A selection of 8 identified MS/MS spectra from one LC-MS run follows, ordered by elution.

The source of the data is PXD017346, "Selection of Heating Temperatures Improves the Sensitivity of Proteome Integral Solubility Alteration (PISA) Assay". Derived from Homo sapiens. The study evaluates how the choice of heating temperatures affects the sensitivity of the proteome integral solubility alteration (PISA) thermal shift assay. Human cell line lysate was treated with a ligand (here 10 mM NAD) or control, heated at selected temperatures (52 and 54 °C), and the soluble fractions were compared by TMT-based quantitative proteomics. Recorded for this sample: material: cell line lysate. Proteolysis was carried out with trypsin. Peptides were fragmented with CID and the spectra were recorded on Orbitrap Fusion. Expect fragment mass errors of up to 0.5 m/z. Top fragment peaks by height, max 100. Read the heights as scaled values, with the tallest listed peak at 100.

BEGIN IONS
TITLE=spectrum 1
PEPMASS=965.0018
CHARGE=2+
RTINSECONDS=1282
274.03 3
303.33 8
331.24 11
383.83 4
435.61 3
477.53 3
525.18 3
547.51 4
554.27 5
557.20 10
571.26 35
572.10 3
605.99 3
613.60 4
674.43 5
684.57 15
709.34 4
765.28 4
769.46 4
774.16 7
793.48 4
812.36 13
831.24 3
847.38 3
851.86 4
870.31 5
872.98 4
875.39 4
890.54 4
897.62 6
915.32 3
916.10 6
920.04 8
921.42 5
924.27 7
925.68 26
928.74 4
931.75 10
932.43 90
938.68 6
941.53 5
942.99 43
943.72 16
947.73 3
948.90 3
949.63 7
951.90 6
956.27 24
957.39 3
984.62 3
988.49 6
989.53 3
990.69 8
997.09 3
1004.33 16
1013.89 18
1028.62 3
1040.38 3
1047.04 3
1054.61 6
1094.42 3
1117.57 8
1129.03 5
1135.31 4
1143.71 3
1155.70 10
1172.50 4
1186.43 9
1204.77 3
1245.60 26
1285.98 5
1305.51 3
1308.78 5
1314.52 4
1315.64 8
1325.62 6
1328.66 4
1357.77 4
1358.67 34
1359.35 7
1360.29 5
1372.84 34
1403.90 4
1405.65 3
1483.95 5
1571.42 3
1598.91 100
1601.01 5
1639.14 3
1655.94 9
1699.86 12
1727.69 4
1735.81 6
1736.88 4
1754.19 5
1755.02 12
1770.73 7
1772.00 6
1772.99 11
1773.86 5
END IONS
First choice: (+229.16)-TPEGC(+57.02)TEIQLPAEVR (confidence 99%)
Chemical formula: C79[13C]4H138N21[15N]O28S
Error: +0.7 ppm
Taxon: Homo sapiens
Residues whose order the peaks leave open: P2-E3, P11-E13
Ions assigned:
1598.91 y14
571.26 y5
1358.67 b10
1372.84 y12
925.68 y8
1245.60 b9
956.27 parent-H2O^2
1004.33 b7
684.57 y6
812.36 y7
1755.02 b14
331.24 b1
557.20 b3
1155.70 y10
1655.94 b13
303.33 a1
1117.57 b8
1315.64 y11
1054.61 y9
554.27 y5-NH3
875.39 b6
847.38 a6
572.10 y5 iso1

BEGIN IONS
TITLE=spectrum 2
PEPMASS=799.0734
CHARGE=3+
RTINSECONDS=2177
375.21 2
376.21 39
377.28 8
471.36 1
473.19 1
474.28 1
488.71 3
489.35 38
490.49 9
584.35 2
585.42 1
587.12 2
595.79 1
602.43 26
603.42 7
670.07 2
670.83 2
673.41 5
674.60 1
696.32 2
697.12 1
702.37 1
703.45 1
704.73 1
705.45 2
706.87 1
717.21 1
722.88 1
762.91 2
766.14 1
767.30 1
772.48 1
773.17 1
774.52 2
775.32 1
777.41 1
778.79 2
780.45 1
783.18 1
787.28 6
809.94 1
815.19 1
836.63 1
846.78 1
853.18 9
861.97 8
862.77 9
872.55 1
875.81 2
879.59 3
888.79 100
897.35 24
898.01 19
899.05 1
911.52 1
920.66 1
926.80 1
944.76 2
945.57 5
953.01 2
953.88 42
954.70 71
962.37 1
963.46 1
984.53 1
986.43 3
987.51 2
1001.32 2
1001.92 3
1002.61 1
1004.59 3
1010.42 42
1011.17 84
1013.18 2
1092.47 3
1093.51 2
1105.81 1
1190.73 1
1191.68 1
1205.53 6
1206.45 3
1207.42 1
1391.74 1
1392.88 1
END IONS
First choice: (+229.16)-GTGQSDDSDIWDDTALIK(+229.16) (confidence 99%)
Chemical formula: C97[13C]8H165N23[15N]2O38
Error: +1.1 ppm
Taxon: Homo sapiens
Residues whose order the peaks leave open: G1-D9, W11-T14
Ions assigned:
1010.42 b17^2
953.88 b16^2
376.21 y1
489.35 y2
602.43 y3
897.35 b15^2
490.49 y2 iso1
853.18 b14-H2O^2
861.97 b14^2
377.28 y1 iso1
1205.53 b10
673.41 y4
1092.47 b9
1206.45 b10 iso1
1093.51 b9 iso1
674.60 y4 iso1

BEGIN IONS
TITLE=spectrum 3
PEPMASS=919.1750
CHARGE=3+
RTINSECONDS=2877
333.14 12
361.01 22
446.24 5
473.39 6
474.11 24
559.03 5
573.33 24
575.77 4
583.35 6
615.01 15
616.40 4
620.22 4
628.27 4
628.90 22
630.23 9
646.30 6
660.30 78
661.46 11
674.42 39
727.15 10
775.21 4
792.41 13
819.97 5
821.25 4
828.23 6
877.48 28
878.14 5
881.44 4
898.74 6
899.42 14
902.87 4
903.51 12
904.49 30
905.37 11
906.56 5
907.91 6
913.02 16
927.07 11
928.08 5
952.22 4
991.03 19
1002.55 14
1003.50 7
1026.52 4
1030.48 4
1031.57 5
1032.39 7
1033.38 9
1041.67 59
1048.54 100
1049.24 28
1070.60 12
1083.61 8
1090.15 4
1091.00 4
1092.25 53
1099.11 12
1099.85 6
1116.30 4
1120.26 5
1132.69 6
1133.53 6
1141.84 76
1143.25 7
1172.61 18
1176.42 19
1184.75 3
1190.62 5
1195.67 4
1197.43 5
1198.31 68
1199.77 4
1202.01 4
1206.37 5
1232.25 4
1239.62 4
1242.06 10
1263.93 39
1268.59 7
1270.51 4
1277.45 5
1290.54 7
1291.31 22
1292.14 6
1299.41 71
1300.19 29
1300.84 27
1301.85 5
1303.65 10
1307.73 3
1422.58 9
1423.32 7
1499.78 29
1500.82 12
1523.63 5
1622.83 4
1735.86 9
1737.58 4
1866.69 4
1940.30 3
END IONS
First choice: (+229.16)-MIVTPQSNRPVMGIVQDTLTAVR (confidence 99%)
Chemical formula: C116[13C]4H208N33[15N]O35S2
Error: -2.0 ppm
Taxon: Homo sapiens
Residues whose order the peaks leave open: P5-Q6, S7-R9, P10-V11, G13-I14, L19-T20
Ions assigned:
1048.54 b17^2
660.30 y6
1141.84 y21^2
1198.31 y22^2
1041.67 y19^2
1092.25 y20^2
674.42 b4
1499.78 y14
877.48 b14^2
573.33 b3
474.11 b2
361.01 b1
1291.31 b22^2
628.90 b9^2
991.03 b16^2
1172.61 y11
899.42 b6
1002.55 y9
792.41 b12^2
333.14 a1
1099.11 b18^2
903.51 y8
1500.82 y14 iso1
927.07 b15^2
661.46 y6 iso1
1303.65 y12
727.15 b11^2
1242.06 b21^2
1735.86 b14-H2O
1003.50 y9 iso1
1206.37 b20^2
1239.62 b9-NH3
775.21 y7
1622.83 b13-H2O
881.44 b6-H2O

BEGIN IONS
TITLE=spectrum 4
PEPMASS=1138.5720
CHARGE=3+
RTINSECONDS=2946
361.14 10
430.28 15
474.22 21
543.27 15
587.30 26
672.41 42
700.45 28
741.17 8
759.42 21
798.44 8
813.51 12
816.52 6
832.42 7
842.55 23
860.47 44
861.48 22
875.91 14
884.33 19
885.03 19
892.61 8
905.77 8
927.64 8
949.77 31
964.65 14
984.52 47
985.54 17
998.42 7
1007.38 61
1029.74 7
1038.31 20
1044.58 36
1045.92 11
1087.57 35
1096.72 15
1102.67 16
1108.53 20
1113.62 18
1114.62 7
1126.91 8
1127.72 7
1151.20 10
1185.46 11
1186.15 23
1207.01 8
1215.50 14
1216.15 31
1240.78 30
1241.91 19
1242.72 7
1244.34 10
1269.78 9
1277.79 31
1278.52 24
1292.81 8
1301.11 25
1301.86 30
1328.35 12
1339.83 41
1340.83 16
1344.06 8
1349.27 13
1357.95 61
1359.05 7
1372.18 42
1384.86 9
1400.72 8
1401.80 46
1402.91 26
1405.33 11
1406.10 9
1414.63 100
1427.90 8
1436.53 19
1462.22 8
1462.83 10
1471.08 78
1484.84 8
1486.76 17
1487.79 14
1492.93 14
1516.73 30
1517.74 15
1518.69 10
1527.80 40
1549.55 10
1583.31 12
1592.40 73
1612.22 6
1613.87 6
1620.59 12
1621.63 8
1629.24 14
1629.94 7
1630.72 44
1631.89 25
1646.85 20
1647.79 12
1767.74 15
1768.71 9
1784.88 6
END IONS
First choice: (+229.16)-SLLESTPSPVVFC(+57.02)HNDC(+57.02)QEGNILLLEGR (confidence 99%)
Chemical formula: C144[13C]4H238N39[15N]O48S2
Error: -0.5 ppm
Taxon: Homo sapiens
Residues whose order the peaks leave open: P7-S8, P9-V10, C17-Q18, E26-G27
Ions assigned:
1414.63 b23^2
1471.08 b24^2
1357.95 b22^2
1007.38 b16^2
984.52 y9
1401.80 y12
860.47 b6
1630.72 y14
672.41 b4
1339.83 b11
1044.58 b8
1087.57 y18^2
1277.79 y22^2
949.77 b15^2
1516.73 y13
1240.78 b10
700.45 y6
1402.91 y12 iso1
587.30 y5
1631.89 y14 iso1
1301.11 b21^2
842.55 b6-H2O
861.48 b6 iso1
759.42 b5
474.22 y4
1038.31 y17^2
1646.85 b13
1241.91 b10 iso1
1436.53 y25^2
884.33 y15^2
1113.62 y10
1486.76 b12
985.54 y9 iso1
1340.83 b11 iso1
543.27 b3
430.28 b2
1517.74 y13 iso1
1767.74 y15
964.65 y16^2
1487.79 b12 iso1
1492.93 y26^2
1215.50 b19^2
1620.59 b27^2
1647.79 b13 iso1
813.51 y7
1328.35 y23^2
1185.46 y20^2
1405.33 b23-H2O^2
361.14 y3
1244.34 b20^2
1549.55 y27^2
1151.20 b18^2
1768.71 y15 iso1
927.64 y8
892.61 b14^2
832.42 a6
1114.62 y10 iso1

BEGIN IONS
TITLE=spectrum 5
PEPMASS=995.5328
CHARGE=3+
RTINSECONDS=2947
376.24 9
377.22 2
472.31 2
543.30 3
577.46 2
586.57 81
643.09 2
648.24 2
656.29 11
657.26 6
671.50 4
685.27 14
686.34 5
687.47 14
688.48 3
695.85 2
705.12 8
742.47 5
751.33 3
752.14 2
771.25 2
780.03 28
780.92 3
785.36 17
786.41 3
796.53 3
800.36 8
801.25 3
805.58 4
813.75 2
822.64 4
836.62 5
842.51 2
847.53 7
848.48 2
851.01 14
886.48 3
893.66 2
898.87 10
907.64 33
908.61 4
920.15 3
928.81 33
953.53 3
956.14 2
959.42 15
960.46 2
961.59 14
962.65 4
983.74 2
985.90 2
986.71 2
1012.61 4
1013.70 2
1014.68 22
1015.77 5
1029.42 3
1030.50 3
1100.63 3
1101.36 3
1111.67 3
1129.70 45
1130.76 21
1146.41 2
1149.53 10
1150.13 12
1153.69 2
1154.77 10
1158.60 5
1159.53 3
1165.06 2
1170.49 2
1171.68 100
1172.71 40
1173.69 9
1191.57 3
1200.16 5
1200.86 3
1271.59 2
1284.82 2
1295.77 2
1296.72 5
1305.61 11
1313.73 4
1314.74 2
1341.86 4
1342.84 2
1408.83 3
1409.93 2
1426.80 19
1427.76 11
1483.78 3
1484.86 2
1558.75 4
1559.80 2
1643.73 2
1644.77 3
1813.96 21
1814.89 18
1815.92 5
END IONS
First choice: (+229.16)-LEAIETQDPSLGC(+57.02)GLPLNC(+57.02)TPIK(+229.16) (confidence 99%)
Chemical formula: C124[13C]8H220N30[15N]2O41S2
Error: +0.0 ppm
Taxon: Homo sapiens
Residues whose order the peaks leave open: L1-E2, P9-S10, P21-I22
Ions assigned:
1171.68 y8
586.57 y3 or y8^2
1129.70 b8
1172.71 y8 iso1
907.64 b15^2
928.81 y15^2
780.03 y12^2
1014.68 b7
1813.96 b15
1130.76 b8 iso1
1426.80 b11
1814.89 b15 iso1
785.36 b5
851.01 b14^2
961.59 y6
687.47 y4
1427.76 b11 iso1
1305.61 b22^2
1154.77 y8-NH3
1149.53 b19^2
376.24 y1
847.53 y5
1200.16 b20^2
1015.77 b7 iso1
836.62 y13^2
822.64 b13^2
671.50 y10^2
1313.73 b10
962.65 y6 iso1
1341.86 y10
1012.61 b17^2
786.41 b5 iso1
1408.83 b11-H2O
1483.78 b12
543.30 b3
1644.77 b13 iso1
1100.63 y18^2
688.48 y4 iso1
1111.67 b8-H2O
886.48 b6
956.14 b16^2
1153.69 y8-H2O
1643.73 b13
1165.06 y19^2
1295.77 b10-H2O
1342.84 y10 iso1
472.31 b2
377.22 y1 iso1
1314.74 b10 iso1
848.48 y5 iso1
1409.93 b11-H2O iso1
1284.82 y9

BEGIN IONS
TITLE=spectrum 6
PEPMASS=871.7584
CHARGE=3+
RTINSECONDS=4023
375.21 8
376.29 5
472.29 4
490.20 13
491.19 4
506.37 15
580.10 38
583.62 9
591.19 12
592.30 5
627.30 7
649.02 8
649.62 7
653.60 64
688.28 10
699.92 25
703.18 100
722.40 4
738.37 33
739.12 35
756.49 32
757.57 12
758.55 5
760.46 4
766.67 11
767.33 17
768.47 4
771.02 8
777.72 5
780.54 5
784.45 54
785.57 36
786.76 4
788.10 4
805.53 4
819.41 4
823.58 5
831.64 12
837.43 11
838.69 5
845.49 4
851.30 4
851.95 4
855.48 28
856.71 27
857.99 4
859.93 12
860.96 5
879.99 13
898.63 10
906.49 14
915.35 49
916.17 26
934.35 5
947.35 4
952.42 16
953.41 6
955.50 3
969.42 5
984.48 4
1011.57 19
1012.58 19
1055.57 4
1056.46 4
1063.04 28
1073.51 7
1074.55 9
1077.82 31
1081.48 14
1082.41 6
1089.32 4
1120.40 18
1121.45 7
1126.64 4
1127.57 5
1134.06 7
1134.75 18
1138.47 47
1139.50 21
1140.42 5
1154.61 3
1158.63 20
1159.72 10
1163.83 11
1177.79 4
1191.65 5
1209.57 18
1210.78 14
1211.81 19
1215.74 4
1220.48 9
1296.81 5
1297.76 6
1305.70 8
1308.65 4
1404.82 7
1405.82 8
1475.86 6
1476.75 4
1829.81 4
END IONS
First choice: (+229.16)-EEEAPLLFFVAGEDDMTDSLR (confidence 99%)
Chemical formula: C112[13C]4H178N25[15N]O40S
Error: +0.6 ppm
Taxon: Homo sapiens
Residues whose order the peaks leave open: E1-A4
Ions assigned:
703.18 b10^2
653.60 b9^2
915.35 y16^2
1138.47 y10
580.10 b8^2
738.37 b11^2
1139.50 y10 iso1
1158.63 b8
1011.57 b7
1120.40 b18^2 or y10-H2O
1209.57 y11
767.33 b5-H2O or b12^2
952.42 y8
506.37 b7^2
1081.48 y9
490.20 y4
879.99 b14-H2O^2
831.64 b13^2
591.19 y5
1163.83 b19^2
837.43 y7
688.28 b4
1159.72 b8 iso1
898.63 b6
1220.48 b20^2
1405.82 b10 iso1
1305.70 b9
375.21 y3
1404.82 b10
1475.86 b11
953.41 y8 iso1
1082.41 y9 iso1
934.35 y8-H2O
592.30 y5 iso1
1308.65 y12
472.29 y4-H2O
1476.75 b11 iso1
819.41 y7-H2O
722.40 y6
491.19 y4 iso1
1154.61 b19-H2O^2

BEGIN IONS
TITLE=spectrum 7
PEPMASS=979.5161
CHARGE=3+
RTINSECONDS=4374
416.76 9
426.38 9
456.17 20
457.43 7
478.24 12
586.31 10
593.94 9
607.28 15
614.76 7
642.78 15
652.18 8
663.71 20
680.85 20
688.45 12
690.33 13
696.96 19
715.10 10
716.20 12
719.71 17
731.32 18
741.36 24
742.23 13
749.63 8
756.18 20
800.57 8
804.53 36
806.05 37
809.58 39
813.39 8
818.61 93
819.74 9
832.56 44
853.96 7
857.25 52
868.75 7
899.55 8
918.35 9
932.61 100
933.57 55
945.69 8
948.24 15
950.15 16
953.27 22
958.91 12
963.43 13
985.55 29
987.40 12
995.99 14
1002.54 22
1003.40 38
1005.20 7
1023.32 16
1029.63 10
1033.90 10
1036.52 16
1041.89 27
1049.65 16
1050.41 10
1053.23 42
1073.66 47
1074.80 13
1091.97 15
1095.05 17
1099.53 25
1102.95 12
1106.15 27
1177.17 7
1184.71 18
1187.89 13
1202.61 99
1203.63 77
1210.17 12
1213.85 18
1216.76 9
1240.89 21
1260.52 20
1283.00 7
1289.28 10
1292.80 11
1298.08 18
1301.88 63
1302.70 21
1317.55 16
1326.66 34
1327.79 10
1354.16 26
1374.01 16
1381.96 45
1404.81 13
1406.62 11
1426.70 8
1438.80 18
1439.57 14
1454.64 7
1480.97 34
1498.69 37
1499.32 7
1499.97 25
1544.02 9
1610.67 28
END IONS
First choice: (+229.16)-ILWVDENNLTAHVEAGITGQELER (confidence 99%)
Chemical formula: C126[13C]4H207N34[15N]O42
Error: +0.8 ppm
Taxon: Homo sapiens
Residues whose order the peaks leave open: W3-V4, D5-E6, N8-L9, T10-A11, G19-E21
Ions assigned:
932.61 b14^2
1202.61 y11
818.61 b12^2
1203.63 y11 iso1
1301.88 y12
1073.66 y10
1381.96 b23^2
832.56 y7
1053.23 b17^2
809.58 b12-H2O^2
806.05 y15^2
1498.69 b11
1326.66 b9
985.55 b6
1610.67 y15
1099.53 b7
741.36 b4
1002.54 y9
1302.70 y12 iso1
1260.52 b21^2
456.17 b2
1298.08 y23^2
731.32 y6
1438.80 y13
1317.55 b22^2
1074.80 y10 iso1
742.23 b4 iso1
1327.79 b9 iso1
416.76 y7^2
945.69 y8

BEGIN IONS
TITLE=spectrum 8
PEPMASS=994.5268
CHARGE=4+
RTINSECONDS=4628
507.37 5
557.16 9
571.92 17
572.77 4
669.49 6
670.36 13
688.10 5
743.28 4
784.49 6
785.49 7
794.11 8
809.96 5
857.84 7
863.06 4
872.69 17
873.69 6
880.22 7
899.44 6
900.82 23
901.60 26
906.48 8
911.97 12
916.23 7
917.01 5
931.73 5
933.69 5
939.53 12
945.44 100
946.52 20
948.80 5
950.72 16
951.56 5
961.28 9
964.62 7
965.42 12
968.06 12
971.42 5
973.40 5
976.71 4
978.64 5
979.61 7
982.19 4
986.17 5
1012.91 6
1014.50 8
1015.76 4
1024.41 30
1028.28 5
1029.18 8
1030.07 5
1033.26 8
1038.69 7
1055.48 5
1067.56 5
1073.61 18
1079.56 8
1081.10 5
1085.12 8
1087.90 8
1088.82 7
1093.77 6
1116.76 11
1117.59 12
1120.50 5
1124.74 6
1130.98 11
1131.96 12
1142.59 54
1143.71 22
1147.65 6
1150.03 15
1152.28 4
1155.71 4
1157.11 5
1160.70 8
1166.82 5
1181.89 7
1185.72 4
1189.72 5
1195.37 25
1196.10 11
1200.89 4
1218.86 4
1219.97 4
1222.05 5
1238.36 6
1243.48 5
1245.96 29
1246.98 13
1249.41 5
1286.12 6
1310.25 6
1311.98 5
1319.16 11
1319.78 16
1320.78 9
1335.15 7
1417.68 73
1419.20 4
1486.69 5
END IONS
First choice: (+229.16)-VLDINDNEPVFTQDVFVGSVEELSAAHTLVMK(+229.16) (confidence 99%)
Chemical formula: C172[13C]8H286N40[15N]2O56S
Error: +0.7 ppm
Taxon: Homo sapiens
Residues whose order the peaks leave open: V1-D3, N7-E8, P9-V10, S19-V30, M31-K32
Ions assigned:
945.44 y24^3
1417.68 y24^2
1142.59 b8
1024.41 y17^2
1245.96 y21^2
1195.37 y20^2
1143.71 b8 iso1
1073.61 y18^2
872.69 y14^2
571.92 b8^2
950.72 y16^2
670.36 b4
939.53 y6-H2O or y24-H2O^3
1130.98 y19^2
1319.16 y22^2
1116.76 b18^2
557.16 b3
1087.90 b17^2
784.49 b5
899.44 b6
507.37 y2